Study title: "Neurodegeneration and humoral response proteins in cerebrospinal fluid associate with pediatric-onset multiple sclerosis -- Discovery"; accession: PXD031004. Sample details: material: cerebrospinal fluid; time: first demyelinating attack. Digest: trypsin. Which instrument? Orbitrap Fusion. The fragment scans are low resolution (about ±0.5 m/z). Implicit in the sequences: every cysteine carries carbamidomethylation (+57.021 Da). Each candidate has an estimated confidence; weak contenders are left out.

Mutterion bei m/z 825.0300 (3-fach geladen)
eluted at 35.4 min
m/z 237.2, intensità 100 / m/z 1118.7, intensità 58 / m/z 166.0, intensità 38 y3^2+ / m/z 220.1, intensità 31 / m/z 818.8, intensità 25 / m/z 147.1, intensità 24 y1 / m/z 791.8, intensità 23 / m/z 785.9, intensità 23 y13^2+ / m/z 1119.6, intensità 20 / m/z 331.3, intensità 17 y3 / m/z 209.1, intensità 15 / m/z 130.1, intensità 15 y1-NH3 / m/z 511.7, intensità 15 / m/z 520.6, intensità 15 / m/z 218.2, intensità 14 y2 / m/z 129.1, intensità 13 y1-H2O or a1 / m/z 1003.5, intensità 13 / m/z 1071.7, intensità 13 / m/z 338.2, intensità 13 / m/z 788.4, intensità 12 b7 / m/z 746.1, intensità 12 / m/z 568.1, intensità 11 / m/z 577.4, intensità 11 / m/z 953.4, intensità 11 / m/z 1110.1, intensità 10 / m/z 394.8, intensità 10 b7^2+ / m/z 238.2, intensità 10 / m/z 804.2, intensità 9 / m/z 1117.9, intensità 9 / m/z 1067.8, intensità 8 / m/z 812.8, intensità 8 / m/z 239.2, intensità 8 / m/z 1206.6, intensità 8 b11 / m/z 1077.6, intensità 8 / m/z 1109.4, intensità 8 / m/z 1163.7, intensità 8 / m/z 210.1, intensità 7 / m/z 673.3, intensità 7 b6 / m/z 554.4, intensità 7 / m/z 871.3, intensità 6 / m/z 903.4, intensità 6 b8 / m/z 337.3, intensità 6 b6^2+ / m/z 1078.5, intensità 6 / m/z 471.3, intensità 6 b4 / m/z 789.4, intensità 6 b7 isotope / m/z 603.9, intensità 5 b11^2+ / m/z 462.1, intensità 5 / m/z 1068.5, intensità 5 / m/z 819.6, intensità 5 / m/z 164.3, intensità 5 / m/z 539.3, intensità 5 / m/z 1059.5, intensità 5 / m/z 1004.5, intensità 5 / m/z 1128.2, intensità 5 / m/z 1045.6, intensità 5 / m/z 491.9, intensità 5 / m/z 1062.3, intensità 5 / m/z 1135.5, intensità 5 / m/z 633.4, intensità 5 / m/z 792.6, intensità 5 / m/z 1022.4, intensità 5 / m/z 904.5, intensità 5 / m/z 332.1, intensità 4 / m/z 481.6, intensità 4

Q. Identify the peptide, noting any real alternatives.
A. RNSISDDDTDSEDELRM(ox)M(ox)IAK
Posterior probability: 0.99